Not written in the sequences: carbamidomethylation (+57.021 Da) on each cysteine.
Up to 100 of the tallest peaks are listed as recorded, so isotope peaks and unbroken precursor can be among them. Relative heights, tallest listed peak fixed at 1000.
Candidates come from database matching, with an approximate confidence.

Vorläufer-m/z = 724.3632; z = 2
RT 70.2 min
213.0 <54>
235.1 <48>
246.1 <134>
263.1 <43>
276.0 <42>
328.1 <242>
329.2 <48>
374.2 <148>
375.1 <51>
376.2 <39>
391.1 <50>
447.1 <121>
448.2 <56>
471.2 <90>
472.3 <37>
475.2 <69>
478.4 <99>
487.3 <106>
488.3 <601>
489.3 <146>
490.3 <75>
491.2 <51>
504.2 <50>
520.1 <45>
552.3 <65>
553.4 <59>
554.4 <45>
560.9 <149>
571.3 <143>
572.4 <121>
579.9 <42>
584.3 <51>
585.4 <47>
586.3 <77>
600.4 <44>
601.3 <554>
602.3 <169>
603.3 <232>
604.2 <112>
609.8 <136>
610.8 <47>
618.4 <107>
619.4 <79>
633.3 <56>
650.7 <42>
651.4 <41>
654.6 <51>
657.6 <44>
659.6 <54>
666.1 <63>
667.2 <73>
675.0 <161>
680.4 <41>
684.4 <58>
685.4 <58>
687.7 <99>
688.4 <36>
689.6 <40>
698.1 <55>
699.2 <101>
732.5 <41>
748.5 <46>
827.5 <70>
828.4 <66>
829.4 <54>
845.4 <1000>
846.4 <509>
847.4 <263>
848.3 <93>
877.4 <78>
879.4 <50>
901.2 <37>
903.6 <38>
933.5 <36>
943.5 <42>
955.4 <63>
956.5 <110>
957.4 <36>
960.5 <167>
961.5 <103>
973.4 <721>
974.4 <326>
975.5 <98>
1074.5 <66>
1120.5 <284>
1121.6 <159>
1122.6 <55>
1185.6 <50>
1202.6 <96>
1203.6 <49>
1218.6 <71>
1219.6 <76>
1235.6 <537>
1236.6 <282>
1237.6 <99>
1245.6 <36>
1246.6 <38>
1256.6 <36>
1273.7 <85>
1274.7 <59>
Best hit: VLDFQEDLNQAR (99%)
Explained intensity: 70%
Bond coverage: 11 of 11
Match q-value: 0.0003
From protein: P97 cilium adhesin paralog (mhp271, Q601D1)
Protein positions: 219-230
Species: Mesomycoplasma hyopneumoniae
Observed mass: 1446.712 Da
Matched peaks: y2 (246.1), b3 (328.1), y3 (374.2), y3+i (375.1), y4-NH3 (471.2), y4-NH3+i (472.3), b4 (475.2), y8-H2O²⁺ (478.4), y8²⁺ (487.3), y4 (488.3), y4+i (489.3), y9²⁺ (560.9), y5-NH3 (584.3), b5-NH3 (586.3), y5 (601.3), y5+i (602.3), b5 (603.3), b5+i (604.2), y10²⁺ (618.4), y11²⁺ (675.0), y6-NH3 (699.2), b6 (732.5), y7 (845.4), y7+i (846.4), b8-NH3 (943.5), y8-H2O (955.4), y8-NH3 (956.5), y8-NH3+i (957.4), b8 (960.5), b8+i (961.5), y8 (973.4), y8+i (974.4), b9 (1074.5), y9 (1120.5), y9+i (1121.6), b10-NH3 (1185.6), b10 (1202.6), b10+i (1203.6), y10-NH3 (1218.6), y10 (1235.6), y10+i (1236.6), a11 (1245.6), b11-NH3 (1256.6), b11 (1273.7), b11+i (1274.7)

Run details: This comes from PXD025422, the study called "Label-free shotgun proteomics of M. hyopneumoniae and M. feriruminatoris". The study covers Mesomycoplasma hyopneumoniae 232 and Mycoplasma feriruminatoris. Conditions of this sample: strain: 232; material: cells; medium: Hayflick medium without glucose with 0.5% sodium pyruvate; time: 48 h growth. The digestion used trypsin. Acquisition details: instrument LTQ Orbitrap Velos, fragmentation CID. Expect fragment mass errors of up to 0.5 m/z.